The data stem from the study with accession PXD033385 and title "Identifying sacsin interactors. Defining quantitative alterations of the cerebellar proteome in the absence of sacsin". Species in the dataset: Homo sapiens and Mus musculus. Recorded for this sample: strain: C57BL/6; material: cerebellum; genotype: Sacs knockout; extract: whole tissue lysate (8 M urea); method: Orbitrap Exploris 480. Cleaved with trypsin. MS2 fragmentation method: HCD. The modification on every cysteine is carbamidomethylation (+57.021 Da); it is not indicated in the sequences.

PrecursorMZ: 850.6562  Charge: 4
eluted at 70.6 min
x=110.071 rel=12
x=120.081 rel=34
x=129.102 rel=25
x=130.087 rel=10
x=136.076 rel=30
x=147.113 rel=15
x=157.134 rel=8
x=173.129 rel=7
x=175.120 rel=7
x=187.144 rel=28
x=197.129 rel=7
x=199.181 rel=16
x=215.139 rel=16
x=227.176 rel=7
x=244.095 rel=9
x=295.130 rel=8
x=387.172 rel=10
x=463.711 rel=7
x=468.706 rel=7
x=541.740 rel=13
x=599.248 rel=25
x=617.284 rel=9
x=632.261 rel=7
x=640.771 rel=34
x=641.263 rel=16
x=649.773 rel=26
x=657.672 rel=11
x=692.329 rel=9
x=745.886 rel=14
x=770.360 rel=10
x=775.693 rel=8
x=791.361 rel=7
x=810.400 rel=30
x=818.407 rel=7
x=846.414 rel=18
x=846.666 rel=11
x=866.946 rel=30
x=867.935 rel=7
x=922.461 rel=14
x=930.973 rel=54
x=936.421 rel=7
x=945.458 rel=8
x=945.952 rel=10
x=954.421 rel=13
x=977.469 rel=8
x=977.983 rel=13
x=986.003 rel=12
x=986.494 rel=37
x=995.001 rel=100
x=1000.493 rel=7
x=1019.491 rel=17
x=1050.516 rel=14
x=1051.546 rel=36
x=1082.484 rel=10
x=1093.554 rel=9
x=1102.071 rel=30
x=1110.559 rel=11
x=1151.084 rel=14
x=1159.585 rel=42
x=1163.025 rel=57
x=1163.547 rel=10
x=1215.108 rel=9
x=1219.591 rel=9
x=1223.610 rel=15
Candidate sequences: {"HNHDLSSYQDTIQQLENELRGTKWEMAR": "90%"}
Formula: C144H223N45O49S
Calculated monoisotopic mass: 3398.6062 Da
Precursor mass error: -3.1 ppm
Intensity explained: 68%
Bond coverage: 12 of 27
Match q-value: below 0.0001
Peak labels:
110.07 immonium H
136.08 immonium Y
175.12 y1
187.14 int. TI-CO
197.13 int. TI-H2O
215.14 int. TI
244.10 int. QD
387.17 b7-H2O 2+
468.71 b8-H2O 2+
541.74 b9 2+
599.25 b10 2+
617.28 b5
640.77 b11-H2O 2+
641.26 b11-NH3 2+
649.77 b11 2+
692.33 y5
745.89 y12 2+
770.36 b13 2+
810.40 y13 2+
846.41 parent-NH3 4+
846.67 parent-NH3 4+ isotope
866.95 y14 2+
922.46 y15-NH3 2+
930.97 y15 2+
954.42 b8
986.00 y16-H2O 2+
986.49 y16-NH3 2+
995.00 y16 2+
1051.55 y17 2+
1082.48 b9
1093.55 y18-NH3 2+
1102.07 y18 2+
1151.08 y19-NH3 2+
1159.59 y19 2+
1215.11 y20-NH3 2+
1223.61 y20 2+